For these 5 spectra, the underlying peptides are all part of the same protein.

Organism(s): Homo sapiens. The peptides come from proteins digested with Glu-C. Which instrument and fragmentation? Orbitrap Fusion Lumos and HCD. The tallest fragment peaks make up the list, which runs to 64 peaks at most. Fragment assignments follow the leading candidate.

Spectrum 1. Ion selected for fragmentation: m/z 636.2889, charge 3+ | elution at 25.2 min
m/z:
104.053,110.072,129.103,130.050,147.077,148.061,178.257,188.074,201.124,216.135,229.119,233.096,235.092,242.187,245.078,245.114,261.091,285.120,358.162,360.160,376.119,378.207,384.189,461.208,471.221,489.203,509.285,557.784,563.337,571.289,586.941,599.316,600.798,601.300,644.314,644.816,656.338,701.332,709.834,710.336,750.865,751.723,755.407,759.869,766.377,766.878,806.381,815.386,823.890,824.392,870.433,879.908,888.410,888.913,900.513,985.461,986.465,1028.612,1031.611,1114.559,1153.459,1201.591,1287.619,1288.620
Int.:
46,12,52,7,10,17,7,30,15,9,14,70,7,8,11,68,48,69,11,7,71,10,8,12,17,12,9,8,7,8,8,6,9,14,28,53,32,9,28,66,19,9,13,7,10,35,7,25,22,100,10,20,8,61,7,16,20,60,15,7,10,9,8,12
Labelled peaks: y1 148.06, y2 285.12, y3 384.19, y4 471.22, y5 599.32, y6 656.34, y7 755.41, y7^2+ 378.21, y8 870.43, y9 985.46, y11^2+ 600.80, y12 1287.62, y12^2+ 644.31, y13^2+ 709.83, y14^2+ 766.38, y15^2+ 823.89, y16^2+ 888.41, b2 261.09, b3 376.12, b4 489.20, y1-18 130.05, a2 233.10, a4 461.21, int DL-28 201.12, int SK 216.14, int DL 229.12, int ED 245.08, int EDL 358.16, int DLM 360.16, immonium M 104.05, immonium H 110.07
Potential peptides:
1. MEDLMSSKDDVGKSVHE [99%]

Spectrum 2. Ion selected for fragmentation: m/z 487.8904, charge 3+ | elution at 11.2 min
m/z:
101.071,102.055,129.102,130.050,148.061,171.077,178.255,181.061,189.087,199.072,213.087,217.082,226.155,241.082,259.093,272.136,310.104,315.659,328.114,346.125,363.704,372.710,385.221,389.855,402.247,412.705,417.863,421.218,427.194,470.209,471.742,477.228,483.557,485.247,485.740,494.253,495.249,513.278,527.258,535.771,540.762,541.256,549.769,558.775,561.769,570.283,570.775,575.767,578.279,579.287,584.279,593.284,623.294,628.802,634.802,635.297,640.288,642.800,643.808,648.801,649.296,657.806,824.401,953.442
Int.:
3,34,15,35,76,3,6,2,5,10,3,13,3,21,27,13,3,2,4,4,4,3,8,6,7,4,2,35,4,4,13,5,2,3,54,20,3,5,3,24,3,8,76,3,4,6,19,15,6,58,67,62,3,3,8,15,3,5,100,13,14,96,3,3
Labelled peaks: y1 148.06, b2 272.14, b3 385.22, b4 513.28, b6^2+ 363.70, b7^2+ 421.22, b8^2+ 485.74, b9^2+ 549.77, b10^2+ 593.28, b11^2+ 657.81, y1-18 130.05, y2-18 259.09, y3-18 346.13, b7-17 824.40, b7-17^2+ 412.71, b8-17 953.44, b8-17^2+ 477.23, b9-18^2+ 540.76, b9-17^2+ 541.26, b10-18^2+ 584.28, b11-18^2+ 648.80, b11-17^2+ 649.30, int SE-28 189.09, int SE-18 199.07, int SE 217.08, immonium Q 101.07, immonium E 102.06
Potential peptides:
1. RDLQGRDEQSEE [99%]

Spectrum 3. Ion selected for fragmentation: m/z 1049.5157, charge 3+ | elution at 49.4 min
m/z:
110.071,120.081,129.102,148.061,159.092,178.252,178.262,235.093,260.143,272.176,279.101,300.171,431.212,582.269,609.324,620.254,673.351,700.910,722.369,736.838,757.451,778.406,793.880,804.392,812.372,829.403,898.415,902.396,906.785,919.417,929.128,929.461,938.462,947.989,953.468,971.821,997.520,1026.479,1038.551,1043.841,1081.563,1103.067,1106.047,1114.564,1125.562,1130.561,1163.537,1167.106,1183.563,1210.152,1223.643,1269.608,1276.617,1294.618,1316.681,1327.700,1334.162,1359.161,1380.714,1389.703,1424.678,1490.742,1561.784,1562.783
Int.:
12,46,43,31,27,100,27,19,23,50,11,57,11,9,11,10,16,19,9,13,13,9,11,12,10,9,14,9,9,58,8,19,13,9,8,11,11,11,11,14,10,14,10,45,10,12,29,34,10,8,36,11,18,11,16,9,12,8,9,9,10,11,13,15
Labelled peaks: y1 148.06, y2 235.09, y5 609.32, y8 898.42, y9 1026.48, y10 1163.54, y10^2+ 582.27, y11 1276.62, y12 1389.70, y13 1490.74, y14 1561.78, y20^2+ 1114.56, y23^2+ 1294.62, b2 300.17, b3 431.21, b5 673.35, b6 804.39, b7 919.42, b12^2+ 736.84, b22^2+ 1269.61, y20-17^2+ 1106.05, b7-17 902.40, a2 272.18, p-17^3+ 1043.84, int MK 260.14, immonium H 110.07, immonium F 120.08, immonium W 159.09, y14 13C 1562.78
Potential peptides:
1. WLMKNMDPLNDNIATLLHQSSDKFVSE [99%]

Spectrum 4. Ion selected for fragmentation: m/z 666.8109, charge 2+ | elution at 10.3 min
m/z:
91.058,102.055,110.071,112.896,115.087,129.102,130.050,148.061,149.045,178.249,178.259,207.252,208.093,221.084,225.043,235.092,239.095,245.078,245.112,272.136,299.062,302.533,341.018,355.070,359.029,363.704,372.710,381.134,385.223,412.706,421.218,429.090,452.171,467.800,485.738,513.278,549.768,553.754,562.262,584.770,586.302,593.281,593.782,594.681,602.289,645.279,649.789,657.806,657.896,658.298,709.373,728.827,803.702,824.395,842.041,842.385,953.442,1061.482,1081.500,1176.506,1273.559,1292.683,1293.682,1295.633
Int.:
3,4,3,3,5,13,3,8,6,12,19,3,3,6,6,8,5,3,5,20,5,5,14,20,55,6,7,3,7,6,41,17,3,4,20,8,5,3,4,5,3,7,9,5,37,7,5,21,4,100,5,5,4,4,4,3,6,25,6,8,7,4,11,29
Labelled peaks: y1 148.06, y2 235.09, y9 1061.48, y10 1176.51, b2 272.14, b3 385.22, b4 513.28, b6^2+ 363.70, b7^2+ 421.22, b8^2+ 485.74, b9^2+ 549.77, b10^2+ 593.28, y1-18 130.05, b6-17 709.37, b7-17 824.40, b7-17^2+ 412.71, b8-17 953.44, b9-17 1081.50, b10-17^2+ 584.77, p-18^2+ 657.81, p-17^2+ 658.30, int DE 245.08, immonium E 102.06, b10^2+ 13C 593.78
Potential peptides:
1. RDLQGRDEQSE [99%]

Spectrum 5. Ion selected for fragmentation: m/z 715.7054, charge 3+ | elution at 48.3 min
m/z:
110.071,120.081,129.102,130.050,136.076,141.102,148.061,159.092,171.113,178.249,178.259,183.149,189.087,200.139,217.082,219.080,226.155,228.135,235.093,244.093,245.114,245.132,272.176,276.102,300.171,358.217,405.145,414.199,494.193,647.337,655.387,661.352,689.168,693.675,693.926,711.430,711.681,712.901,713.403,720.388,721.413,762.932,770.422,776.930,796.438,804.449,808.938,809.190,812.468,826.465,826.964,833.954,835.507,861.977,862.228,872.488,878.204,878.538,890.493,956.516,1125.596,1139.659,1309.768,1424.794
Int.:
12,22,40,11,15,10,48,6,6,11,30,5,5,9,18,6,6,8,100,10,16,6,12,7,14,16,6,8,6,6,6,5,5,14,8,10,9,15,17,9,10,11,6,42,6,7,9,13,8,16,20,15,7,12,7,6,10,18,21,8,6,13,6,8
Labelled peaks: y1 148.06, y2 235.09, y5 494.19, b2 300.17, b9 1139.66, b11 1309.77, b11^2+ 655.39, b12 1424.79, b12^2+ 712.90, b13^2+ 776.93, b14^2+ 826.47, b15^2+ 861.98, b16^2+ 890.49, y1-18 130.05, y2-18 217.08, y4-18 405.15, a2 272.18, int IG 171.11, int QV-28 200.14, int MS 219.08, int QV 228.14, int DQ 244.09, int GMS 276.10, int GLDQ 414.20, immonium W 159.09, b12^2+ 13C 713.40, b14^2+ 13C 826.96
Potential peptides:
1. LWKDVDRIIGLDQVAGMSE [99%]

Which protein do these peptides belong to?
Myosin-9 (MYH9, P35579).